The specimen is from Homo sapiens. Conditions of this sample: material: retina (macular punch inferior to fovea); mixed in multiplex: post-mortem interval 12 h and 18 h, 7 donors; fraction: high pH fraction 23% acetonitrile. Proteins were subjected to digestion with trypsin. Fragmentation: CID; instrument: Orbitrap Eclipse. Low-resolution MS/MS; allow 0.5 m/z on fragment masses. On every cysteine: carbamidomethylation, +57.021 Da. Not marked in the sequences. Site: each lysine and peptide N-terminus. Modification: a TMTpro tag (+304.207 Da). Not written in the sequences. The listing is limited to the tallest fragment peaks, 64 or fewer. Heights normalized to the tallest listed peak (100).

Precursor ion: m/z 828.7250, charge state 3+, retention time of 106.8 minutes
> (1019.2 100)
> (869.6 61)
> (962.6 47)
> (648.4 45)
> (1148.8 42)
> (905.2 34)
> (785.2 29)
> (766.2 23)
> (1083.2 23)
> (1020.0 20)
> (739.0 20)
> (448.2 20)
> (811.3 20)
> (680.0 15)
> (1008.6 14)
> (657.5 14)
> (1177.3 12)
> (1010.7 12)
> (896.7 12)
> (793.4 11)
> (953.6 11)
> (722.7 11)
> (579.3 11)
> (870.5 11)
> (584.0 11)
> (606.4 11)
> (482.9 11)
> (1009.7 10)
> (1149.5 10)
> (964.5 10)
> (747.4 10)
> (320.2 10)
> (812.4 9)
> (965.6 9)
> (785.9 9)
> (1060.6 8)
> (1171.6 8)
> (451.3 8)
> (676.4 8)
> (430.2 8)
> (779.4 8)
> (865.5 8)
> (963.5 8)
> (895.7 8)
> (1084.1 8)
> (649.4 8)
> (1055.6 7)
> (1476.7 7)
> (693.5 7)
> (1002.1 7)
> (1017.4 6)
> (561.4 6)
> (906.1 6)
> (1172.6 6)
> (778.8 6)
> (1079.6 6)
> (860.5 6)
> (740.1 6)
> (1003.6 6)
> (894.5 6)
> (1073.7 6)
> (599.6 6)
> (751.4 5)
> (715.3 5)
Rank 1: ETASGDVDSFYNFADIQMGI - strong, 90%
PTMs: only the fixed ones | Formula: C103[13C]7H163N23[15N]2O38S | Share of listed intensity explained: 63% | Taxon: Homo sapiens | Order taken from the database: E1-A3, G5-D6, S9-F10
Peak annotations:
mz,ion
320.2,y_3
448.2,y_4
561.4,y_5
676.4,y_6
747.4,y_7
894.5,y_8
1008.6,y_9
1171.6,y_10
606.4,b_3
693.5,b_4
865.5,b_6
964.5,b_7
482.9,b_7++
1079.6,b_8
657.5,b_10++
1476.7,b_11
739.0,b_11++
869.6,b_13++
905.2,b_14++
962.6,b_15++
1019.2,b_16++
1083.2,b_17++
1148.8,b_18++
1177.3,b_19++
430.2,y_4-H2O
648.4,b_10-H2O++
860.5,b_13-H2O++
953.6,b_15-H2O++
1009.7,y_9 M+1
1172.6,y_10 M+1